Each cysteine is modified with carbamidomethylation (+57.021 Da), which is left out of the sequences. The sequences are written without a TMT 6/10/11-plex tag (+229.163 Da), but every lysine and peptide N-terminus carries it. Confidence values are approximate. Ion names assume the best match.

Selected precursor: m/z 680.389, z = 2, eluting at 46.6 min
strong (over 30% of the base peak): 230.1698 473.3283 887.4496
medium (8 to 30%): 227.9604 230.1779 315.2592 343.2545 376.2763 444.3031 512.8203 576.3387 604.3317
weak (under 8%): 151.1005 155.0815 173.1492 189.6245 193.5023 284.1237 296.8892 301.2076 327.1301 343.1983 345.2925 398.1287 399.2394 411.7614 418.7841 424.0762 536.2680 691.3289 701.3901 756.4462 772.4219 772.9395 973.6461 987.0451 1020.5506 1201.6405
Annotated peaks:
m/z 230.17: tag ion
m/z 284.12: PAD internal
m/z 315.26: a1
m/z 343.25: b1
m/z 376.28: y1
m/z 444.30: b2
m/z 473.33: y2
m/z 576.34: a3
m/z 604.33: b3
m/z 701.39: b4
m/z 756.45: y5
m/z 772.42: b5
m/z 887.45: b6
Likeliest peptide: ITCPADPK
Conf.: secure, 99%
PTMs: only the fixed ones | Formula: C54[13C]8H104N12[15N]2O17S | Theoretical neutral mass: 1358.7634 Da | Intensity explained: 65% | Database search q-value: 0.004 | Protein: Cilia- and flagella-associated protein 20 (Bug22, Q9VKV8) | Residues: 59-66 | Protein's organism: Drosophila melanogaster | Precursor neutral mass: 1358.763 Da | Cleavage: one end was not made by the enzyme | Residues whose order the peaks leave open: none

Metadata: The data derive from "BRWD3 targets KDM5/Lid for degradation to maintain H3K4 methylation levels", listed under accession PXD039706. The sample was sourced from Drosophila melanogaster. The study asks how the Cul4-DDB1 substrate receptor BRWD3 controls H3K4 methylation in Drosophila. Anti-HA immunoprecipitates from embryos expressing BRWD3-HA and from Oregon-R control embryos (three biological replicates each) were TMT-labelled, pooled and analysed together to find BRWD3 interactors. Recorded for this sample: material: embryos; time: 18-24 h after egg laying; extract: anti-HA immunoprecipitation; mixed conditions: BRWD3-HA IP and Oregon-R control IP, 3 replicates each. Digestion enzyme: trypsin. Recorded with HCD fragmentation (instrument: Orbitrap Fusion).